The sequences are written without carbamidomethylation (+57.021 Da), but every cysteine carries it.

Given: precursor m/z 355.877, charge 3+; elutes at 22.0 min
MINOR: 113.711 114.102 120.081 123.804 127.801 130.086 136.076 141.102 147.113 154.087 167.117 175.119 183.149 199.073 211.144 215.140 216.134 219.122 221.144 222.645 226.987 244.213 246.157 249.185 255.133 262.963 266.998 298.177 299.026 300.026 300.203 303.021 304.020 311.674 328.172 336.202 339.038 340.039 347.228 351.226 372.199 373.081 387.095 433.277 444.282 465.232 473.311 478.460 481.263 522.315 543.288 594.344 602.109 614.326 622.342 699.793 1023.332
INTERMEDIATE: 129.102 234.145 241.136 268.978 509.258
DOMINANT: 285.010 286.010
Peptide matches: {"RNTHIPISK": "99%"}
Calculated monoisotopic mass: 1064.6091 Da
Share of listed intensity explained: 22%
Bond coverage: 6 of 8
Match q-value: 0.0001
Residues whose order the peaks leave open: R1-T3
Annotated peaks:
y1-H2O 129.102
y1-NH3 130.086
y1 147.113
y2-H2O 216.134
y4^2 222.645
y2 234.145
b4^2 255.133
b5^2 311.674
y3 347.228
b3 372.199
y4 444.282
a4 481.263
b4 509.258
a5 594.344
b5 622.342

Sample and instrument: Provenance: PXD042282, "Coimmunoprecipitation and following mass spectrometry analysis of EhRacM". The sample originates from Entamoeba histolytica HM-1:IMSS. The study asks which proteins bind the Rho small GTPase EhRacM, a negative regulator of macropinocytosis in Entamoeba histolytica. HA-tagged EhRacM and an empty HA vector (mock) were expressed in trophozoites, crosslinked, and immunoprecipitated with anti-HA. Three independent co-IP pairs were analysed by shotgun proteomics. DSP crosslinking, anti-HA agarose immunoprecipitation, HA-peptide elution; SP3 cleanup, reduction/alkylation, on-bead trypsin digestion; nanoLC C18 reverse-phase, Orbitrap Fusion Lumos DDA with HCD; Mascot/Scaffold search. The peptides result from digestion with trypsin. The data come from Orbitrap Fusion Lumos.